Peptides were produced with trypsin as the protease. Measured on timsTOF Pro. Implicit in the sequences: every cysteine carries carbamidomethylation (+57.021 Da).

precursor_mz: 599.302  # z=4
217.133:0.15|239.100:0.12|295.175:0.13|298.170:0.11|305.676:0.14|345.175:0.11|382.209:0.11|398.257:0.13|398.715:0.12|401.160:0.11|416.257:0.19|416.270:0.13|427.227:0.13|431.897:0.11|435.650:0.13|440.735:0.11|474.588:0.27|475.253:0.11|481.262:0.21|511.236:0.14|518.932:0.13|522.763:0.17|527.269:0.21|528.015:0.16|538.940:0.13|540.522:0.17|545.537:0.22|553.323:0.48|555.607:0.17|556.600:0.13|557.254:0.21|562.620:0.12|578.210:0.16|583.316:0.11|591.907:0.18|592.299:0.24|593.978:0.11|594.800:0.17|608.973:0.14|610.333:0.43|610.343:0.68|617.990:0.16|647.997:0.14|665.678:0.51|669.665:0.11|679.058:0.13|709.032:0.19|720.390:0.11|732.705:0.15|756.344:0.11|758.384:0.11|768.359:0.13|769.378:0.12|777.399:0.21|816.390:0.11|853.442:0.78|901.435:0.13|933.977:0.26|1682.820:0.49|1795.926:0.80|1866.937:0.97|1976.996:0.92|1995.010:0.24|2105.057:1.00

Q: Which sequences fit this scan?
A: EAAQQALEDQKTDIGWGHQIR
Confidence: 99%
Alternatives: n/a

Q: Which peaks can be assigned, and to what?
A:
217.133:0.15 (none)|239.100:0.12 (none)|295.175:0.13 (none)|298.170:0.11 (none)|305.676:0.14 (y5(2+))|345.175:0.11 (int. KTD)|382.209:0.11 (none)|398.257:0.13 (none)|398.715:0.12 (y6(2+))|401.160:0.11 (none)|416.257:0.19 (y3)|416.270:0.13 (none)|427.227:0.13 (y7(2+))|431.897:0.11 (none)|435.650:0.13 (none)|440.735:0.11 (none)|474.588:0.27 (none)|475.253:0.11 (y8-NH3(2+))|481.262:0.21 (none)|511.236:0.14 (none)|518.932:0.13 (none)|522.763:0.17 (none)|527.269:0.21 (none)|528.015:0.16 (none)|538.940:0.13 (none)|540.522:0.17 (none)|545.537:0.22 (none)|553.323:0.48 (y4)|555.607:0.17 (none)|556.600:0.13 (none)|557.254:0.21 (none)|562.620:0.12 (none)|578.210:0.16 (none)|583.316:0.11 (none)|591.907:0.18 (none)|592.299:0.24 (none)|593.978:0.11 (none)|594.800:0.17 (parent-H2O(4+))|608.973:0.14 (none)|610.333:0.43 (none)|610.343:0.68 (y5)|617.990:0.16 (none)|647.997:0.14 (none)|665.678:0.51 (y17(3+))|669.665:0.11 (none)|679.058:0.13 (none)|709.032:0.19 (none)|720.390:0.11 (none)|732.705:0.15 (none)|756.344:0.11 (none)|758.384:0.11 (none)|768.359:0.13 (none)|769.378:0.12 (none)|777.399:0.21 (y13(2+))|816.390:0.11 (none)|853.442:0.78 (y7)|901.435:0.13 (none)|933.977:0.26 (y16(2+))|1682.820:0.49 (y14)|1795.926:0.80 (y15)|1866.937:0.97 (y16)|1976.996:0.92 (y17-H2O)|1995.010:0.24 (y17)|2105.057:1.00 (y18-H2O)

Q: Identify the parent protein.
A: Peptide chain release factor 2 (prfB, B8GWM3), residues 299 to 319.

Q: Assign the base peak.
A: m/z 2105.057 represents y18-H2O, namely the last 18 residues (QQALEDQKTDIGWGHQIR), charge 1+ after loss of water.

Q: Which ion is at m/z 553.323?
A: Peak at m/z 553.323, assigned y4: the last 4 residues (HQIR), charge 1+.

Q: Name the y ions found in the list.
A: y3, y4, y5, y6, y7, y13, y14, y15, y16 and y17.